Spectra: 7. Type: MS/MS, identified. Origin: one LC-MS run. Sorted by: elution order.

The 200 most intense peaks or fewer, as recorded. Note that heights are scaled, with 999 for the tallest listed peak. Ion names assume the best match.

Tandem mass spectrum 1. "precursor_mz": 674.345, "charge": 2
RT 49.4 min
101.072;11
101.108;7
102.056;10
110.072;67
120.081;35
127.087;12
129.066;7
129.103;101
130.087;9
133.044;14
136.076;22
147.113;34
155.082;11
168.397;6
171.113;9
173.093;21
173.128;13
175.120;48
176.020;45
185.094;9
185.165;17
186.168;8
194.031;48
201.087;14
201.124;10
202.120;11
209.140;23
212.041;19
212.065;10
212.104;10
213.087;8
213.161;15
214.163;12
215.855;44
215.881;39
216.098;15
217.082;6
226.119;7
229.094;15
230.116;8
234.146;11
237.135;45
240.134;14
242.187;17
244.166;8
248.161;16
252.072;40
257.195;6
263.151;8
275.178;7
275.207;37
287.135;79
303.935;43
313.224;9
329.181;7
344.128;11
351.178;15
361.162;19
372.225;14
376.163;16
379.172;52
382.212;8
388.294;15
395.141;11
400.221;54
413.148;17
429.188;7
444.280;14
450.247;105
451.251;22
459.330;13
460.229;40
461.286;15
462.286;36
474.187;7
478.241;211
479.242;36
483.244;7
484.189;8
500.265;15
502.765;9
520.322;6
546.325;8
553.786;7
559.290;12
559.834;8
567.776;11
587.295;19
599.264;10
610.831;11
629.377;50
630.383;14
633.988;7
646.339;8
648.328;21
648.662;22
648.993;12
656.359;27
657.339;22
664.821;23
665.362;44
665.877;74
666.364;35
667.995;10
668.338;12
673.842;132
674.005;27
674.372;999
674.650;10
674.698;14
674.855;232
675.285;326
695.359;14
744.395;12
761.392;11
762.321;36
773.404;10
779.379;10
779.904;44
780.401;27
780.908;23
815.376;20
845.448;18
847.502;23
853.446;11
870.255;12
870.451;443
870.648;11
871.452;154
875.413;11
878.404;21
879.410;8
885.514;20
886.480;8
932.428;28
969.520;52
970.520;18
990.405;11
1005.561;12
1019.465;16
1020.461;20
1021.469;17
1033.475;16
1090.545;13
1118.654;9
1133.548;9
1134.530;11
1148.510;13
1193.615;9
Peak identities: 175.120 -> y1, 500.265 -> y4, 587.295 -> y5, 773.404 -> y7, 870.451 -> y8, 969.520 -> y9, 553.786 -> y10++, 1193.615 -> y11, 155.082 -> b2, 379.172 -> b4, 478.241 -> b5, 761.392 -> b8, 483.244 -> y4-NH3, 361.162 -> b4-H2O, 460.229 -> b5-H2O, 127.087 -> a2, 351.178 -> a4, 450.247 -> a5, 110.072 -> imm H, 451.251 -> a5 isotope, 479.242 -> b5 isotope, 871.452 -> y8 isotope, 970.520 -> y9 isotope
Interpretation: GPSHVPSVSPPMR, probability 0.99
Share of listed intensity explained: 26%
Protein match: Basement membrane-specific heparan sulfate proteoglycan core protein (Hspg2, E9PZ16)
Stretches of unproven order: G1-P2, S7-V8, P10-M12

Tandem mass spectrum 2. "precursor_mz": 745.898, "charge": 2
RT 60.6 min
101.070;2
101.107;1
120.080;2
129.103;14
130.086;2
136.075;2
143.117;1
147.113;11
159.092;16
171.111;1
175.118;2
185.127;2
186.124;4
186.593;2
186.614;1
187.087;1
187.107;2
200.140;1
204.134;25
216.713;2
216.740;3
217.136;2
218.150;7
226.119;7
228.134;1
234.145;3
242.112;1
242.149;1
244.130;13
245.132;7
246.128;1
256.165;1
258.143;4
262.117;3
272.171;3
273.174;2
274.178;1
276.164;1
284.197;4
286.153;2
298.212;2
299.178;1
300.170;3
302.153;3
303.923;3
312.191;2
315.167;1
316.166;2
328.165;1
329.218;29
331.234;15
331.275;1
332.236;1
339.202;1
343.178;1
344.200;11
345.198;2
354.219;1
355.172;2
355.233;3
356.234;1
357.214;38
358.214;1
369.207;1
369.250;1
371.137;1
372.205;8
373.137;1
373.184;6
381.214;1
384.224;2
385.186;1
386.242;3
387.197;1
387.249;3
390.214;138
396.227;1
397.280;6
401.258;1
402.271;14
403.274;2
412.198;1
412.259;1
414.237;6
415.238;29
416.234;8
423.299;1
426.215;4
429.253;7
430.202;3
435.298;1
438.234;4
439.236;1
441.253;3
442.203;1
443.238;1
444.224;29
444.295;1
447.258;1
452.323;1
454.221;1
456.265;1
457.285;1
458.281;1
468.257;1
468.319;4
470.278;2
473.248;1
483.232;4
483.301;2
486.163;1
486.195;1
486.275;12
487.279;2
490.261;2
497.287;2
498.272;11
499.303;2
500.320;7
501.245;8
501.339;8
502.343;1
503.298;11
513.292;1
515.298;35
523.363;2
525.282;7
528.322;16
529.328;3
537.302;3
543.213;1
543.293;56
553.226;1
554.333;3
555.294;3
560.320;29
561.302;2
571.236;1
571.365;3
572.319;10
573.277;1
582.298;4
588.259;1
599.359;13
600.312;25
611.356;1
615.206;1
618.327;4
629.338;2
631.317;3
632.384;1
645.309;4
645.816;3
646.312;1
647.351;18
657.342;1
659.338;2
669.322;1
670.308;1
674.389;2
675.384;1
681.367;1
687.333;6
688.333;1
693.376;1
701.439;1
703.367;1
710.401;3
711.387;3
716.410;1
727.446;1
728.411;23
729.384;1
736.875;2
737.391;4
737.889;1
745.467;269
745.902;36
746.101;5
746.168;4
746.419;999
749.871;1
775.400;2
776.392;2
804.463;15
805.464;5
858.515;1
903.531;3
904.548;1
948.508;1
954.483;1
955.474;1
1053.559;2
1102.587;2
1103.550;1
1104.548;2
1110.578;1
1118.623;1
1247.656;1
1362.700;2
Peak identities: 147.113 -> y1, 234.145 -> y2, 381.214 -> y3, 438.234 -> y4, 537.302 -> y5, 804.463 -> y8, 903.531 -> y9, 1118.623 -> y11, 1247.656 -> y12, 1362.700 -> y13, 244.130 -> b2, 588.259 -> b5, 687.333 -> b6, 954.483 -> b9, 1053.559 -> b10, 1110.578 -> b11, 129.103 -> y1-H2O, 130.086 -> y1-NH3, 226.119 -> b2-H2O, 571.236 -> b5-NH3, 669.322 -> b6-H2O, 670.308 -> b6-NH3, 101.107 -> a1, 659.338 -> a6, 737.391 -> prec-NH3++, 745.902 -> prec++, 101.070 -> imm Q, 120.080 -> imm F, 439.236 -> y4 isotope, 688.333 -> b6 isotope, 737.889 -> prec-NH3++ isotope, 805.464 -> y8 isotope
Interpretation: KDESQVPAVVGFSK, probability 0.90
Share of listed intensity explained: 6%
Protein match: Nidogen-1 (Nid1, P10493)
Stretches of unproven order: S4-Q5, P7-V9

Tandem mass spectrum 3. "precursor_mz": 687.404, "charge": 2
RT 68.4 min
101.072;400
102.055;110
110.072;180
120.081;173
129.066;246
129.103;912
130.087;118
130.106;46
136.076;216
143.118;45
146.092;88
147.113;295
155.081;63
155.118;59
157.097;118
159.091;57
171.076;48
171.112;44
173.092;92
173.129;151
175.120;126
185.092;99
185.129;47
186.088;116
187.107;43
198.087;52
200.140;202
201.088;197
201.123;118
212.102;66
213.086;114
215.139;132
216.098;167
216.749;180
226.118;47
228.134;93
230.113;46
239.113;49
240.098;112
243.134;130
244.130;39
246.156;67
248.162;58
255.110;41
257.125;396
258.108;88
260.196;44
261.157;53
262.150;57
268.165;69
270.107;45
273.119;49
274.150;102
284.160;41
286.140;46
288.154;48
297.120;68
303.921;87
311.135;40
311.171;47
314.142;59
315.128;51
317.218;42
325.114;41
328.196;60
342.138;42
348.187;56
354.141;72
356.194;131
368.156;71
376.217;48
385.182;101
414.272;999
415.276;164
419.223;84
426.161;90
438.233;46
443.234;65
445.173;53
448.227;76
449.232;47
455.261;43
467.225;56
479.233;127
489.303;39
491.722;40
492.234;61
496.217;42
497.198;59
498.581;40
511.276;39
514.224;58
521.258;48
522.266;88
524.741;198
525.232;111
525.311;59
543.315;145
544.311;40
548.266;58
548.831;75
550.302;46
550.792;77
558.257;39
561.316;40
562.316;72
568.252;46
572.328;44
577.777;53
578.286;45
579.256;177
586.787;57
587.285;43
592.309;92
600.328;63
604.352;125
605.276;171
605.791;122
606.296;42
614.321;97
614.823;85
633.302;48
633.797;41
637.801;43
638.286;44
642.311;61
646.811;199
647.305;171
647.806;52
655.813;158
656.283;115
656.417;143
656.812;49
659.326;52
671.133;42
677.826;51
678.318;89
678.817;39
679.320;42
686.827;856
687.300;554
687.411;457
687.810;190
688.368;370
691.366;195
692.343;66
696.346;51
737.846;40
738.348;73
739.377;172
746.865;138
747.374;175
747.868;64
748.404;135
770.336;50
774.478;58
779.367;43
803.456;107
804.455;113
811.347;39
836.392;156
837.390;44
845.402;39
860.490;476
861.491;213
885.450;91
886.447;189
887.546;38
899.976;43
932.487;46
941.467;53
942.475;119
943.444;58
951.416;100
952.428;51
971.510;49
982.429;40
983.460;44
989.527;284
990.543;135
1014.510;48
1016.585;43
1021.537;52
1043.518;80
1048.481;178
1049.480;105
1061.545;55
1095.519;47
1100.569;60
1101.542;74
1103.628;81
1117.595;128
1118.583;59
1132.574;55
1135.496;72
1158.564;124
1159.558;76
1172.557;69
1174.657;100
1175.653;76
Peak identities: 147.113 -> y1, 248.162 -> y2, 376.217 -> y3, 489.303 -> y4, 774.478 -> y7, 887.546 -> y8, 1016.585 -> y9, 1103.628 -> y10, 1174.657 -> y11, 200.140 -> b2, 600.328 -> b6, 129.103 -> y1-H2O, 130.087 -> y1-NH3, 543.315 -> y10-H2O++, 101.072 -> imm Q, 102.055 -> imm E, 130.106 -> y1-H2O isotope, 1175.653 -> y11 isotope
Interpretation: AKASELATLIQTK, probability 0.90
Share of listed intensity explained: 13%
Protein match: Supervillin (Svil, Q8K4L3)
Stretches of unproven order: A1-K2, A7-L9
Another precursor seems to contribute: AGQQEGFLEPGLK (2+), giving 129.066 -> b2, 257.125 -> b3, 260.196 -> y2, 317.218 -> y3, 385.182 -> b4, 414.272 -> y4, 514.224 -> b5, 860.490 -> y8, 989.527 -> y9, 1117.595 -> y10

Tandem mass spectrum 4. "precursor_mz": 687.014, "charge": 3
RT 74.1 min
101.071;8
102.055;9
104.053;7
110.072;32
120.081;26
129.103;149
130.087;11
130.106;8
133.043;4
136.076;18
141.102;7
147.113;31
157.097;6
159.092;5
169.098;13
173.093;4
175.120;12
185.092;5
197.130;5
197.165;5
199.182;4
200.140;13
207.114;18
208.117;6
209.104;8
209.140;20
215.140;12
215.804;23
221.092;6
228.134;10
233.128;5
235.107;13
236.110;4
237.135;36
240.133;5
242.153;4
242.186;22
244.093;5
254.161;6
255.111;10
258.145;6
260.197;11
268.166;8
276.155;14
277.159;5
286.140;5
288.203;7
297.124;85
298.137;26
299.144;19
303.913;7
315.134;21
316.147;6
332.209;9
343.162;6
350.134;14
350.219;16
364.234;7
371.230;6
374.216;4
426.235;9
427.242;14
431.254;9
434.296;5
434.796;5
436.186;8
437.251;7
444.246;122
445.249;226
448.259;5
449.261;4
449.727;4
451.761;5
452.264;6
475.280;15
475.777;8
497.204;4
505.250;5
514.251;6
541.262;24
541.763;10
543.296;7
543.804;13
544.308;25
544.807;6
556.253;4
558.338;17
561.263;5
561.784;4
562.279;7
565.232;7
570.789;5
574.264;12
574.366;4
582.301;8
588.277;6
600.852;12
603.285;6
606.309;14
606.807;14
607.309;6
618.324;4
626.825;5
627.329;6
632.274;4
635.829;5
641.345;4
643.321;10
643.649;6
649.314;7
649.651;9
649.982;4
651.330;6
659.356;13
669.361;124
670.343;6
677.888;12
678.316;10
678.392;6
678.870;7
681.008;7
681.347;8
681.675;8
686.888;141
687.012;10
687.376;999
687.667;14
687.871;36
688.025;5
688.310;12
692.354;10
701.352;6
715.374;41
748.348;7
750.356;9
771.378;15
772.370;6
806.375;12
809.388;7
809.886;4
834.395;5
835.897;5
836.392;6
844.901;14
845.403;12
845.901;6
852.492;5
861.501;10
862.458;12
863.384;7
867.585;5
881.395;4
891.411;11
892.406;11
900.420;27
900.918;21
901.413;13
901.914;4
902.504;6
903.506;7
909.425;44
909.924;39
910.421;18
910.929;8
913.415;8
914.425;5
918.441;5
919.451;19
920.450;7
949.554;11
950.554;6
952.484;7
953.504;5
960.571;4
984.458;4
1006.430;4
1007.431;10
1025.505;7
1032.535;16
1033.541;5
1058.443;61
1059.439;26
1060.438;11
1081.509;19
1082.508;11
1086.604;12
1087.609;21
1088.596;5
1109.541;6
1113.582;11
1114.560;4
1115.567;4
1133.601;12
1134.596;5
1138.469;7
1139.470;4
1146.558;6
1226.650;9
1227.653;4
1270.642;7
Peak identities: 147.113 -> y1, 276.155 -> y2, 436.186 -> y3, 565.232 -> y4, 678.316 -> y5, 806.375 -> y6, 919.451 -> y7, 1032.535 -> y8, 1133.601 -> y9, 1270.642 -> y10, 635.829 -> y10++, 701.352 -> y11++, 809.388 -> y13++, 844.901 -> y14++, 909.425 -> y15++, 649.314 -> y16+++, 242.186 -> b2, 371.230 -> b3, 514.251 -> b9++, 570.789 -> b10++, 627.329 -> b11++, 129.103 -> y1-H2O, 130.087 -> y1-NH3, 258.145 -> y2-H2O, 626.825 -> y10-H2O++, 692.354 -> y11-H2O++, 835.897 -> y14-H2O++, 836.392 -> y14-NH3++, 900.420 -> y15-H2O++, 771.378 -> b7-H2O, 772.370 -> b7-NH3, 505.250 -> b9-H2O++, 561.784 -> b10-H2O++, 562.279 -> b10-NH3++, 618.324 -> b11-H2O++, 681.008 -> prec-H2O+++, 687.012 -> prec+++, 101.071 -> imm Q, 102.055 -> imm E, 104.053 -> imm M, 110.072 -> imm H, 133.043 -> imm C(cam), 130.106 -> y1-H2O isotope, 277.159 -> y2 isotope, 649.651 -> y16+++ isotope, 649.982 -> y16+++ 2nd isotope, 681.347 -> prec-H2O+++ isotope, 681.675 -> prec-H2O+++ 2nd isotope, 809.886 -> y13++ isotope, 845.403 -> y14++ isotope, 845.901 -> y14++ 2nd isotope, 900.918 -> y15-H2O++ isotope, 901.413 -> y15-H2O++ 2nd isotope, 901.914 -> y15-H2O++ 3rd isotope, 909.924 -> y15++ isotope, 910.421 -> y15++ 2nd isotope, 910.929 -> y15++ 3rd isotope, 920.450 -> y7 isotope, 1033.541 -> y8 isotope, 1134.596 -> y9 isotope
Interpretation: LKEASEMHTLLQLEC[Carbamidomethyl]EK, probability 0.99
Share of listed intensity explained: 20%
Stretches of unproven order: S5-E6

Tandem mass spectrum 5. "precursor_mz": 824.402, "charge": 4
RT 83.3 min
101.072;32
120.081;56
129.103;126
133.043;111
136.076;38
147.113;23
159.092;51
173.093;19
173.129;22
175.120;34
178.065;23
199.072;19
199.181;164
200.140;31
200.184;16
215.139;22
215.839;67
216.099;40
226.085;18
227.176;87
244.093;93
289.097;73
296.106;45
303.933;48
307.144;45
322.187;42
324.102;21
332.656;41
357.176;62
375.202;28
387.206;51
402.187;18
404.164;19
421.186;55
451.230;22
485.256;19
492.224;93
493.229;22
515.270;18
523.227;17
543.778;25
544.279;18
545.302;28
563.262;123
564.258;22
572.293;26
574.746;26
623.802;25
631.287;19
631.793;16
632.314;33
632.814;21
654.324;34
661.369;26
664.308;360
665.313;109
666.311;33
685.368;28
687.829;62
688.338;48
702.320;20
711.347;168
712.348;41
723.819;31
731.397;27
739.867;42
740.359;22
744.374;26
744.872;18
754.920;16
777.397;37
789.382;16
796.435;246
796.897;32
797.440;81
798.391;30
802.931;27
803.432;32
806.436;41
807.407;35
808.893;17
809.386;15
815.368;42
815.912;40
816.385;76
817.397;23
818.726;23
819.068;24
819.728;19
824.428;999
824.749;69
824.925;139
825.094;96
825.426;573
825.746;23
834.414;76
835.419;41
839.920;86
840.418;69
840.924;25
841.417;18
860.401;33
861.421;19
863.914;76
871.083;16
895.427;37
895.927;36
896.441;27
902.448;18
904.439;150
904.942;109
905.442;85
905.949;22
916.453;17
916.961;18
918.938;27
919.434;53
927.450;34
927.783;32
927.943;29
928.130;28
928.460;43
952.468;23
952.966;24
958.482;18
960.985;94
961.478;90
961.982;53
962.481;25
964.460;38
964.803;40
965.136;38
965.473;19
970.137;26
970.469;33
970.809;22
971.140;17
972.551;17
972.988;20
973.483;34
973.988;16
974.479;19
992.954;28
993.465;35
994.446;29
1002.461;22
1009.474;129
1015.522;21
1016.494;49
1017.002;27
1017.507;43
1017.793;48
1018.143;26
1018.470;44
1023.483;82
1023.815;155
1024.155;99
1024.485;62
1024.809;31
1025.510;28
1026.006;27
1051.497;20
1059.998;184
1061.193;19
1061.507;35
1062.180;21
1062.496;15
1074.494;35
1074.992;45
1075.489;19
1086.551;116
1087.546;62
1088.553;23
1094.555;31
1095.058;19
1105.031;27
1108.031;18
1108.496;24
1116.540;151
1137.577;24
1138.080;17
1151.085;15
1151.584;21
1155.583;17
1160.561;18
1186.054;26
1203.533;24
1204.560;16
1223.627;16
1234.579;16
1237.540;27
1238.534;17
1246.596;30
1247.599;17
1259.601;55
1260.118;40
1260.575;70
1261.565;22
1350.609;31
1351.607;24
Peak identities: 147.113 -> y1, 307.144 -> y2, 421.186 -> y3, 492.224 -> y4, 563.262 -> y5, 664.308 -> y6, 332.656 -> y6++, 777.397 -> y7, 834.414 -> y8, 994.446 -> y9, 1108.496 -> y10, 1237.540 -> y11, 1350.609 -> y12, 739.867 -> y13++, 839.920 -> y15++, 904.439 -> y16++, 960.985 -> y17++, 1105.031 -> y19++, 927.450 -> y25+++, 970.137 -> y26+++, 1023.483 -> y27+++, 1061.193 -> y28+++, 227.176 -> b2, 387.206 -> b3, 515.270 -> b4, 572.293 -> b5, 685.368 -> b6, 1015.522 -> b9, 1086.551 -> b10, 543.778 -> b10++, 1246.596 -> b11, 623.802 -> b11++, 687.829 -> b12++, 744.374 -> b13++, 808.893 -> b14++, 972.988 -> b17++, 1151.085 -> b20++, 1259.601 -> b22++, 129.103 -> y1-H2O, 404.164 -> y3-NH3, 895.427 -> y16-H2O++, 952.468 -> y17-NH3++, 1016.494 -> y18-NH3++, 796.435 -> b7-NH3, 199.181 -> a2, 173.093 -> internal-TA, 215.139 -> internal-IT, 216.099 -> internal-EN-CO, 226.085 -> internal-EN-H2O, 244.093 -> internal-EN, 289.097 -> internal-C[Carbamidomethyl]Q, 357.176 -> internal-LEN, 101.072 -> imm Q, 133.043 -> imm C(cam), 200.184 -> a2 isotope, 493.229 -> y4 isotope, 544.279 -> b10++ isotope, 665.313 -> y6 isotope, 666.311 -> y6 2nd isotope, 744.872 -> b13++ isotope, 797.440 -> b7-NH3 isotope, 835.419 -> y8 isotope, 840.418 -> y15++ isotope, 840.924 -> y15++ 2nd isotope, 895.927 -> y16-H2O++ isotope, 904.942 -> y16++ isotope, 905.442 -> y16++ 2nd isotope, 905.949 -> y16++ 3rd isotope, 927.783 -> y25+++ isotope, 952.966 -> y17-NH3++ isotope, 961.478 -> y17++ isotope, 961.982 -> y17++ 2nd isotope, 962.481 -> y17++ 3rd isotope, 970.469 -> y26+++ isotope, 970.809 -> y26+++ 2nd isotope, 971.140 -> y26+++ 3rd isotope, 973.483 -> b17++ isotope, 973.988 -> b17++ 2nd isotope, 1017.002 -> y18-NH3++ isotope, 1017.507 -> y18-NH3++ 2nd isotope, 1023.815 -> y27+++ isotope, 1024.155 -> y27+++ 2nd isotope, 1024.485 -> y27+++ 3rd isotope, 1087.546 -> b10 isotope, 1088.553 -> b10 2nd isotope, 1151.584 -> b20++ isotope, 1238.534 -> y11 isotope, 1247.599 -> b11 isotope, 1351.607 -> y12 isotope
Interpretation: ILC[Carbamidomethyl]QGLKDSAC[Carbamidomethyl]QLESLKLENC[Carbamidomethyl]GITAANC[Carbamidomethyl]K, probability 0.99
Share of listed intensity explained: 47%
Protein match: Ribonuclease inhibitor (Rnh1, Q91VI7)
Stretches of unproven order: K7-S9, S15-L16

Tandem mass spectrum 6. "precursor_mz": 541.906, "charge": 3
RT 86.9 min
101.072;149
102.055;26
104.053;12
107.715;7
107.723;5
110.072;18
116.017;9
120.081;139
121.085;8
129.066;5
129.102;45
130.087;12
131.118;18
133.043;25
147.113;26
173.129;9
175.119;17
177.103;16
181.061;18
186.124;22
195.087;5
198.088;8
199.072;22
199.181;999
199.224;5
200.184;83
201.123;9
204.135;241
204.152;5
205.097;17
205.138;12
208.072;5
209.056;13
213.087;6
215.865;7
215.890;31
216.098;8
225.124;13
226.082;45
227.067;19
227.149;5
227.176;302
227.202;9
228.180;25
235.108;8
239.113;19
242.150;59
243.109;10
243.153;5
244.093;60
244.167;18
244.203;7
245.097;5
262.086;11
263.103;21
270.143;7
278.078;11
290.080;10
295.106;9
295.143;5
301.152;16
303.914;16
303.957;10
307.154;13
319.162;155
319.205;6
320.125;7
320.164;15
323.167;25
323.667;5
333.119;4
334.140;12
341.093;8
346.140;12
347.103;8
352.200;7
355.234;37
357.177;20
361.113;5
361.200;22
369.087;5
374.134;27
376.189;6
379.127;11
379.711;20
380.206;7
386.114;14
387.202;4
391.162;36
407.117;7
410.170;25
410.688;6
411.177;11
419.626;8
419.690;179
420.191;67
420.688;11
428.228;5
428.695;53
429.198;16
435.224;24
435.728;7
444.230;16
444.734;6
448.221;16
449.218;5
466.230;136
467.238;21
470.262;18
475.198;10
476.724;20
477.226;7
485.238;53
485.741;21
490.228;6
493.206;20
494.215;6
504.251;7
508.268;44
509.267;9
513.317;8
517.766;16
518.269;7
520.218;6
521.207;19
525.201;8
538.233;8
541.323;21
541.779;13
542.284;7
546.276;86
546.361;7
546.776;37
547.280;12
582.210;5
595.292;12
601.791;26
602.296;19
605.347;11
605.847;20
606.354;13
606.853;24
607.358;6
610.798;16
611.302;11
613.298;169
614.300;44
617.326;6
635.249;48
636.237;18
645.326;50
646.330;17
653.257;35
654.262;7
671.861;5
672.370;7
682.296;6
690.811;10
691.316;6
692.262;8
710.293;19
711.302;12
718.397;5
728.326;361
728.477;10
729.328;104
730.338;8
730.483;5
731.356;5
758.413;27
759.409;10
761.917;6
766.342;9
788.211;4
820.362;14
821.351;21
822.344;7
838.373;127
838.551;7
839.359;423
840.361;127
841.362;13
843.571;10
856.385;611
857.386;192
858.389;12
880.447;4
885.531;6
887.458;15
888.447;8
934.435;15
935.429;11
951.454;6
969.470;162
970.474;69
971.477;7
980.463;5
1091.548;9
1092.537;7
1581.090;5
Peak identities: 175.119 -> y1, 361.200 -> y2, 508.268 -> y3, 645.326 -> y4, 323.167 -> y4++, 758.413 -> y5, 379.711 -> y5++, 887.458 -> y6, 444.230 -> y6++, 517.766 -> y7++, 1091.548 -> y8, 546.276 -> y8++, 610.798 -> y9++, 690.811 -> y10++, 244.093 -> b2, 435.224 -> y6-H2O++, 601.791 -> y9-H2O++, 682.296 -> y10-NH3++, 226.082 -> b2-H2O, 227.067 -> b2-NH3, 386.114 -> b3-H2O, 102.055 -> a1, 216.098 -> a2, 110.072 -> imm H, 120.081 -> imm F, 133.043 -> imm C(cam), 121.085 -> imm F isotope, 245.097 -> b2 isotope, 323.667 -> y4++ isotope, 435.728 -> y6-H2O++ isotope, 444.734 -> y6++ isotope, 509.267 -> y3 isotope, 518.269 -> y7++ isotope, 546.776 -> y8++ isotope, 547.280 -> y8++ 2nd isotope, 602.296 -> y9-H2O++ isotope, 611.302 -> y9++ isotope, 646.330 -> y4 isotope, 691.316 -> y10++ isotope
Interpretation: ENC[Carbamidomethyl]EGFELHFWR, probability 0.90
Share of listed intensity explained: 12%
Stretches of unproven order: E1-N2

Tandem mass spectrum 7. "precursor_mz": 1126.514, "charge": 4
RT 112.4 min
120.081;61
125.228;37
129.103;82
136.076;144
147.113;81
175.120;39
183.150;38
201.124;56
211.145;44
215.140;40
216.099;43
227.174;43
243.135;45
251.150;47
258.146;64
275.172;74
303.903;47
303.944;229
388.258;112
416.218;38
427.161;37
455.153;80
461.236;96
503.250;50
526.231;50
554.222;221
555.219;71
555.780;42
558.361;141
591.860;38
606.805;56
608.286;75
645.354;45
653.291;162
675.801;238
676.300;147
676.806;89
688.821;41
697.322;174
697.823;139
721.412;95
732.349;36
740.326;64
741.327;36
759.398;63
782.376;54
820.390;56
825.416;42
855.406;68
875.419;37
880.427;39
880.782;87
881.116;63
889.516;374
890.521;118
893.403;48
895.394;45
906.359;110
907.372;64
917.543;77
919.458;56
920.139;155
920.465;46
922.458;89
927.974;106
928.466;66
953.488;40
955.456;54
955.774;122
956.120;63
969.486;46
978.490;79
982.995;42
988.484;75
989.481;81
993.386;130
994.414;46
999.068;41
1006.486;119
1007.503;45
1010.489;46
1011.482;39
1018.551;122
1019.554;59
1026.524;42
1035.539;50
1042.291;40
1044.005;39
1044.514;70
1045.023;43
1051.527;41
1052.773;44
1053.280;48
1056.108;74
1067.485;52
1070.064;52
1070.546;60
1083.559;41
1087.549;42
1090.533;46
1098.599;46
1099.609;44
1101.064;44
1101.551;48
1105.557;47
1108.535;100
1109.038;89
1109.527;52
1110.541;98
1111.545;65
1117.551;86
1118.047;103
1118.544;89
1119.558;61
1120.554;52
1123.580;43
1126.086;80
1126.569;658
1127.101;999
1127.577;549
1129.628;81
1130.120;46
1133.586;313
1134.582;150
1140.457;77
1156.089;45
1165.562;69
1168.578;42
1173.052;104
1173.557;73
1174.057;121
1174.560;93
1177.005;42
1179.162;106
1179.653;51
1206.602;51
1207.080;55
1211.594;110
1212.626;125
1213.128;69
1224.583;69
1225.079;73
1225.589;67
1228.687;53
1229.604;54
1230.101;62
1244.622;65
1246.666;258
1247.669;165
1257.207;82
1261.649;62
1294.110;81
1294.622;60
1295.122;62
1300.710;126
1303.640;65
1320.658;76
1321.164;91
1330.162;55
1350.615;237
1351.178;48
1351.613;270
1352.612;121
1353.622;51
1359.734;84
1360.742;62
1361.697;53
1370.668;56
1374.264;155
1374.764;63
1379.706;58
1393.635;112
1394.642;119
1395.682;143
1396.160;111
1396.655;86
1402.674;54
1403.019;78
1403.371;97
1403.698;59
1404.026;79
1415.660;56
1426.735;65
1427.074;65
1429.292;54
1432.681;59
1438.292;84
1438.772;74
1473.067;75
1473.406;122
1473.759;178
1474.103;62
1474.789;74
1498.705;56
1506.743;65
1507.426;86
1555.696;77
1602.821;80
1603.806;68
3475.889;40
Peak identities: 147.113 -> y1, 461.236 -> y4, 645.354 -> y6, 759.398 -> y7, 922.458 -> y8, 1165.562 -> y10, 1393.635 -> y12, 697.322 -> y12++, 129.103 -> b2++, 927.974 -> b16++, 978.490 -> b17++, 1044.005 -> b18++, 1108.535 -> b19++, 1173.052 -> b20++, 782.376 -> b20+++, 1229.604 -> b21++, 1294.110 -> b22++, 1432.681 -> b24++, 955.456 -> b24+++, 1555.696 -> b26++, 1429.292 -> b36+++, 201.124 -> y2-NH3, 688.821 -> y12-NH3++, 919.458 -> b16-NH3++, 969.486 -> b17-H2O++, 120.081 -> imm F, 136.076 -> imm Y, 697.823 -> y12++ isotope, 1044.514 -> b18++ isotope, 1045.023 -> b18++ 2nd isotope, 1109.038 -> b19++ isotope, 1173.557 -> b20++ isotope, 1174.057 -> b20++ 2nd isotope, 1174.560 -> b20++ 3rd isotope, 1230.101 -> b21++ isotope, 1294.622 -> b22++ isotope, 1295.122 -> b22++ 2nd isotope, 1394.642 -> y12 isotope
Interpretation: KKEFEELIDSNHDGIVTMEELENYMDPMNEYNALNEAK, probability 0.90
Share of listed intensity explained: 17%
Protein match: 45 kDa calcium-binding protein (Sdf4, Q61112)
Stretches of unproven order: E3-V16, N23-Y24, M25-D26, P27-M28, N29-E30, A33-L34, N35-E36
Another precursor seems to contribute: SLSQSFENLLDEPAYGLIQK (2+), giving 275.172 -> y2, 388.258 -> y3, 503.250 -> b5, 558.361 -> y5, 889.516 -> y8, 893.403 -> b8, 1006.486 -> b9, 1018.551 -> y9, 1133.586 -> y10, 1246.666 -> y11

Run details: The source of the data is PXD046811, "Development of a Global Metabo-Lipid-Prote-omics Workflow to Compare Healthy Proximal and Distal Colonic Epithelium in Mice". The sample was sourced from Mus musculus. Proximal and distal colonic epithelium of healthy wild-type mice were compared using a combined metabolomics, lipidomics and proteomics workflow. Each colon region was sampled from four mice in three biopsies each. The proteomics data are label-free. MTBE/MeOH/NH4Cl extraction; protein pellet lysed in urea, reduced, alkylated, trypsin digested, C18 desalted; nanoLC Q Exactive HF-X, DDA, positive mode. Conditions of this sample: genotype: wild type; health: healthy. Enzyme: trypsin. Mass spectrometer: Q Exactive HF-X. Fragmentation method: HCD.